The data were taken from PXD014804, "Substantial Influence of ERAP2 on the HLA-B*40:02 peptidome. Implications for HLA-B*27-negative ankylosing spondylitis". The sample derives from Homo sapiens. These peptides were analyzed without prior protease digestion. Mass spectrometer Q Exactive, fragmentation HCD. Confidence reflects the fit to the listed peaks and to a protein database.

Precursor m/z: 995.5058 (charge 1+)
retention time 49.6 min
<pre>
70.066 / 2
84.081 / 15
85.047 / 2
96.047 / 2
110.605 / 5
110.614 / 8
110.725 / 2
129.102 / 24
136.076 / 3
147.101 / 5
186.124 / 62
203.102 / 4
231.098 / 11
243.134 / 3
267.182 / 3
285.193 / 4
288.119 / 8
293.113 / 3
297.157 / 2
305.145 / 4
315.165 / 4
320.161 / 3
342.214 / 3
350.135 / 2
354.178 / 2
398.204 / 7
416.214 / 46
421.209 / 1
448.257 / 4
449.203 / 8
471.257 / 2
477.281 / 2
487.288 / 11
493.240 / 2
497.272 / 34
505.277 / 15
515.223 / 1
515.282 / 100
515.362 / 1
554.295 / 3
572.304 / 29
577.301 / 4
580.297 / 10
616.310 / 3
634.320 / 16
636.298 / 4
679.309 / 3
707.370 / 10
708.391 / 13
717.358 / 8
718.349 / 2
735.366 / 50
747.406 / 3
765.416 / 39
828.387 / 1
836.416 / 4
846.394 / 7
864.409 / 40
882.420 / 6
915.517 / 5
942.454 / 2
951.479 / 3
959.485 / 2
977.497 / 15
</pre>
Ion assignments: y_5 (580.30), y_6 (708.39), y_7 (765.42), b_2 (231.10), b_3 (288.12), b_4 (416.21), b_5 (515.28), b_6 (572.30), b_7 (735.37), b_8 (864.41), y_2-H2O (243.13), y_7-H2O (747.41), b_4-H2O (398.20), b_5-H2O (497.27), b_6-H2O (554.30), b_7-H2O (717.36), b_8-H2O (846.39), a_2 (203.10), a_5 (487.29), a_7 (707.37), a_8 (836.42), p-H2O (977.50), internal-GK (186.12), internal-GKV (285.19), internal-YE (293.11), internal-EGK-H2O (297.16), internal-EGK (315.17), internal-VGY (320.16), internal-GKVG (342.21), internal-GYE (350.14), internal-KVGY (448.26), internal-VGYE (449.20), imm(K-NH3) (84.08), imm(Y) (136.08)
First choice: TEGKVGYEL
Probability correct: 99%
Calculated mass: 994.4971 Da; Matched intensity: 81%; Cleavages seen: 7 of 8; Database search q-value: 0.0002; From protein: U4/U6 small nuclear ribonucleoprotein Prp31 (PRPF31, Q8WWY3); Position in protein: 312-320; Taxon: Homo sapiens; Measured neutral mass: 994.499 Da